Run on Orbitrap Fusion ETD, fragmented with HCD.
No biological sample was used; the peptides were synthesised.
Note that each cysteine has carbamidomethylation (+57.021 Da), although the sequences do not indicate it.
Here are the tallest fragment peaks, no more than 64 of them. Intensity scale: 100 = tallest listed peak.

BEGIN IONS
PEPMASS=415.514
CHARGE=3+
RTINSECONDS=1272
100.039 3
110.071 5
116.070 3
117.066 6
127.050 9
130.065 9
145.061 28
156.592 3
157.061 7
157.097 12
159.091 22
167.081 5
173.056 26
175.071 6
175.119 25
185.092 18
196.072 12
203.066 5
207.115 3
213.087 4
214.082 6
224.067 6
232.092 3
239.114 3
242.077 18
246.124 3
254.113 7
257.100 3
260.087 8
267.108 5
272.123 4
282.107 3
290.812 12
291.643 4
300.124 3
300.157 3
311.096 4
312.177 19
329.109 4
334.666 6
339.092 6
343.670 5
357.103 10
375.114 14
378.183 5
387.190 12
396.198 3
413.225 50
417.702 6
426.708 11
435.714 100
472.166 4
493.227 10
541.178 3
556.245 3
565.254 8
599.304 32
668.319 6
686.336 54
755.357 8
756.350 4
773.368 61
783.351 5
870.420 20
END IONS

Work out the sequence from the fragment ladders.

Neutral precursor mass: 1243.520 Da, from m/z 415.514 at charge 3+.

Start at 19.018 (water plus a proton) and follow the y series from the C-terminus:
y1 175.119: +156.101 = R
y2 312.177: +137.058 = H
y3 413.225: +101.048 = T
y4 599.304: +186.079 = W
y5 686.336: +87.032 = S
y6 773.368: +87.032 = S
y7 870.420: +97.052 = P
MH+ exceeds the last y ion by 374.11, corresponding to an unassigned stretch

Beginning at a proton (1.007), read the b ions from the N-terminus:
b2 173.056: +172.049 = tentatively D + G, order unknown
b3 260.087: +87.031 = S
b4 375.114: +115.027 = D
b5 472.166: +97.052 = P

The steps fix [172.049 Da]SDPSSWTHR, where a mass stands for residues that they leave open.

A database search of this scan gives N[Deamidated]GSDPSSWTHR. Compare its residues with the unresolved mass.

N[Deamidated]G weighs 172.048, for the gap of 172.049.
Total: 1243.522 Da calculated, 1243.520 Da from the precursor.

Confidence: very high
Fragment assignments:
H immonium 110.071
a(2)+ 145.061
y(2)++ 156.592
internal-SS-H2O 157.061
internal-PS-CO 157.097
W immonium 159.091
internal-PS-H2O 167.081
b(2)+ 173.056
internal-SS 175.071
y(1)+ 175.119
internal-PS 185.092
internal-SD 203.066
y(3)++ 207.115
internal-DP 213.087
a(3)+ 232.092
internal-TH 239.114
b(3)-H2O+ 242.077
internal-PSS-H2O 254.113
b(3)+ 260.087
internal-PSS 272.123
internal-SDP-H2O 282.107
y(4)-NH3++ 291.643
internal-SDP 300.124
y(4)++ 300.157
y(2)+ 312.177
y(5)-H2O++ 334.666
y(5)++ 343.670
b(4)-H2O+ 357.103
b(4)+ 375.114
y(6)-H2O++ 378.183
y(6)++ 387.190
y(3)-NH3+ 396.198
y(3)+ 413.225
y(7)-H2O++ 426.708
y(7)++ 435.714
b(5)+ 472.166
y(8)++ 493.227
y(10)-H2O++ 556.245
y(10)++ 565.254
y(4)+ 599.304
y(5)-H2O+ 668.319
y(5)+ 686.336
y(6)-H2O+ 755.357
y(6)-H2O+ isotope 756.350
y(6)+ 773.368
y(7)+ 870.420